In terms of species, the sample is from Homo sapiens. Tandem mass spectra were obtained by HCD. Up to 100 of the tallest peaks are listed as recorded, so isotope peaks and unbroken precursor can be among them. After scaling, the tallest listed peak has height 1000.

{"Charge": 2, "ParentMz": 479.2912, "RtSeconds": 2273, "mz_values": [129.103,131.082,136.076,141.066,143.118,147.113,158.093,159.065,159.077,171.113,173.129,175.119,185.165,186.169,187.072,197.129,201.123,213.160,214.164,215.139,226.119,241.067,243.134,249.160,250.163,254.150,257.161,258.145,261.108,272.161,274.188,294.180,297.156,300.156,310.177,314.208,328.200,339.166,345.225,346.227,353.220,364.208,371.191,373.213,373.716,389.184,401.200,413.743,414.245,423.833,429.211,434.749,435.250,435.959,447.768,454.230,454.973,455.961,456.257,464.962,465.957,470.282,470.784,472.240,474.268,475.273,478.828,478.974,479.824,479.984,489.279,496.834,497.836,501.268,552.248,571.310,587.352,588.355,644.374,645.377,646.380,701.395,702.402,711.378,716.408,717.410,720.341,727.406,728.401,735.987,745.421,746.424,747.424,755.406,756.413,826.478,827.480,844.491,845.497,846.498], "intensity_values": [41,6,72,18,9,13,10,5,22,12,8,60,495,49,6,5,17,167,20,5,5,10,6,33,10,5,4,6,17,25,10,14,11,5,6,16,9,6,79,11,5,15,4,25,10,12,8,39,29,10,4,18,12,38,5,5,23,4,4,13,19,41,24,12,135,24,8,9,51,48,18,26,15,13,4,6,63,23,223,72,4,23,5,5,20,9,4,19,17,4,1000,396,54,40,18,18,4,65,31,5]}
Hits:
#1 LVTGLEAVR, firm
PTMs: none | Elemental formula: C42H76N12O13 | Bond coverage: 8 of 8 | Protein: Fibroblast growth factor 19 (FGF19, O95750) | Protein positions: 202-210 | Organism: Homo sapiens | Order not shown by the fragments: none
Peak labels: y1 (175.119), y2 (274.188), y3 (345.225), y4 (474.268), y5 (587.352), y5++ (294.180), y6 (644.374), y7 (745.421), y7++ (373.213), y8 (844.491), b2 (213.160), b3 (314.208), y1-NH3 (158.093), y2-NH3 (257.161), y3-NH3 (328.200), y4-H2O (456.257), y7-H2O (727.406), y7-H2O++ (364.208), y8-H2O (826.478), y8-H2O++ (413.743), b4-H2O (353.220), a2 (185.165), precursor-H2O++ (470.282), int. TG-CO (131.082), int. TG-H2O (141.066), int. GL-CO (143.118), int. TG (159.077), int. GL (171.113), int. VT-CO (173.129), int. VT (201.123), int. LE-CO (215.139), int. LE (243.134), int. TGL-H2O (254.150), int. VTG (258.145), int. TGL (272.161), int. GLE (300.156), int. GLEA (371.191), a2 M+1 (186.169), b2 M+1 (214.164), y3 M+1 (346.227), y7++ M+1 (373.716), y8-H2O++ M+1 (414.245), precursor-H2O++ M+1 (470.784), y4 M+1 (475.273), y5 M+1 (588.355), y6 M+1 (645.377), y6 M+2 (646.380), y7 M+1 (746.424), y7 M+2 (747.424), y8-H2O M+1 (827.480), y8 M+1 (845.497), y8 M+2 (846.498)